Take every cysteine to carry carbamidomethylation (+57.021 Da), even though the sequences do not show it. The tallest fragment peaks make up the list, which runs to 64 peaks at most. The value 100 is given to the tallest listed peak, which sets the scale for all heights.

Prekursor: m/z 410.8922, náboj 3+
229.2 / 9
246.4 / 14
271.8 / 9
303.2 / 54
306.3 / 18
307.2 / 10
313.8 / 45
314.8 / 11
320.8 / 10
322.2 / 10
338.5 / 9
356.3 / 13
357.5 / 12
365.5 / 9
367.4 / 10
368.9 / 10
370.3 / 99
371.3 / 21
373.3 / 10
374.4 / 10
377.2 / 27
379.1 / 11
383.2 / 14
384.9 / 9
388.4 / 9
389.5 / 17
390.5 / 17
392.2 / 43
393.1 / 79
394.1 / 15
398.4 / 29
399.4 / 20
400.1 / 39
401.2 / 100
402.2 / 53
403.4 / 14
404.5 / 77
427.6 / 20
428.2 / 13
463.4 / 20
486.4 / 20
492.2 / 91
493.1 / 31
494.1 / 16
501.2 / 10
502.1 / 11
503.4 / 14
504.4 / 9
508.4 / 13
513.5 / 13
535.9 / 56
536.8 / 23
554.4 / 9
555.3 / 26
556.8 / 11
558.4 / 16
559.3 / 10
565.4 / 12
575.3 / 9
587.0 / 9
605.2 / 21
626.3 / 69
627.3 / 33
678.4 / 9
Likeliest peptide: RIVEGALDAMR
Estimated probability: 99%
PTMs: none | Monoisotopic mass: 1229.6550 Da | Precursor mass error: -0.2 ppm | Cleavages seen: 6 of 10 | Taxon: Chlamydomonas reinhardtii
Fragment assignments: y5++ at 303.2, b6++ at 313.8, y7++ at 367.4, b7++ at 370.3, y3+ at 377.2, b9++ at 463.4, y4+ at 492.2, y4+ 13C at 493.1, b5+ at 555.3, y5+ at 605.2, b6+ at 626.3, b6+ 13C at 627.3

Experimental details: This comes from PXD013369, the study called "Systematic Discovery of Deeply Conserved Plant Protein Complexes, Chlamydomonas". Sample origin: Chlamydomonas reinhardtii. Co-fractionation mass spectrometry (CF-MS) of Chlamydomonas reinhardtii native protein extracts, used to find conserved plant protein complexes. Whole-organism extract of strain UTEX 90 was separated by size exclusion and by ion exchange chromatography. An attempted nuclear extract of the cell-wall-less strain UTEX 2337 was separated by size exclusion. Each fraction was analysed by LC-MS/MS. Recorded for this sample: run type: fraction series; strain: UTEX 2337 (cell wall-less); material: whole cells; extract: nuclear extract (CelLytic PN kit); method: size exclusion fractionation (BioSep-SEC-s4000), Orbitrap Fusion; fraction: 14. For digestion, trypsin was used. Expect fragment mass errors of up to 0.5 m/z.